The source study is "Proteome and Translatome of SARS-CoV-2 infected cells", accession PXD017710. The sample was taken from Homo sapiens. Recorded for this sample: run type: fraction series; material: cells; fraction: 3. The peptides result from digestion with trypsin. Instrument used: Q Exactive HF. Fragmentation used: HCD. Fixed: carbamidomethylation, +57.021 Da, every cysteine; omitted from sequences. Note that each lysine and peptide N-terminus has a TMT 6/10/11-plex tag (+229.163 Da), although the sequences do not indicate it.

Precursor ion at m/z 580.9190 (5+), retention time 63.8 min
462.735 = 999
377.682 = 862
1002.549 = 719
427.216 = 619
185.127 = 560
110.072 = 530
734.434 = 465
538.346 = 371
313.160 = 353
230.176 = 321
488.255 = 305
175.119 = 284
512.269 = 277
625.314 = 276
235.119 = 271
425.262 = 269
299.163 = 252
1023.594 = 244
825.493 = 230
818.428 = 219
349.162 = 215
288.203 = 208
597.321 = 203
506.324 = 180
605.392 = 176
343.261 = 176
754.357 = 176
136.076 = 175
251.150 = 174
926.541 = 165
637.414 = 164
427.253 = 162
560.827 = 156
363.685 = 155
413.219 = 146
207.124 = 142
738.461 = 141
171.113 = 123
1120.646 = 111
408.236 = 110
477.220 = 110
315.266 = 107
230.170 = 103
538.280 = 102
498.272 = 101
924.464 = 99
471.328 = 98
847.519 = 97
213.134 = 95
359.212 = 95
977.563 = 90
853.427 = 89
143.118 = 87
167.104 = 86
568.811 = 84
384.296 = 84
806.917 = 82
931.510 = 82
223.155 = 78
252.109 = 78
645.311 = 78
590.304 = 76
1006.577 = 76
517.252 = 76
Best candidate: EEHEVAVLGAPHNPAPPTSTVIHIR, probability 99%
Calculated monoisotopic mass: 2899.5507 Da; Precursor error: +2.7 ppm; Share of listed intensity explained: 66%; Backbone bonds with an ion: 20 of 24; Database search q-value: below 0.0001
Fragment annotation: 110.072 imm(H) | 143.118 int(VA-CO) | 171.113 int(VA) | 175.119 y1 | 207.124 int(PH-CO) | 213.134 y3²⁺ | 223.155 int(IH-CO) | 230.170 intact tag | 235.119 int(PH) | 251.150 int(IH) | 252.109 int(HN) | 288.203 y2 | 313.160 b3²⁺ | 349.162 int(PHN) | 359.212 b1 | 377.682 b4²⁺ | 408.236 y3-NH3 | 425.262 y3 | 427.216 b5²⁺ | 462.735 b6²⁺ | 488.255 b2 | 512.269 b7²⁺ | 517.252 int(PHNPA) | 538.280 b13³⁺ | 538.346 y4 | 560.827 y10²⁺ | 568.811 b8²⁺ | 597.321 b9²⁺ | 625.314 b3 | 637.414 y5 | 738.461 y6 | 754.357 b4 | 806.917 b13²⁺ | 825.493 y7 | 853.427 b5 | 924.464 b6 | 926.541 y8 | 1006.577 y9-NH3 | 1023.594 y9 | 1120.646 y10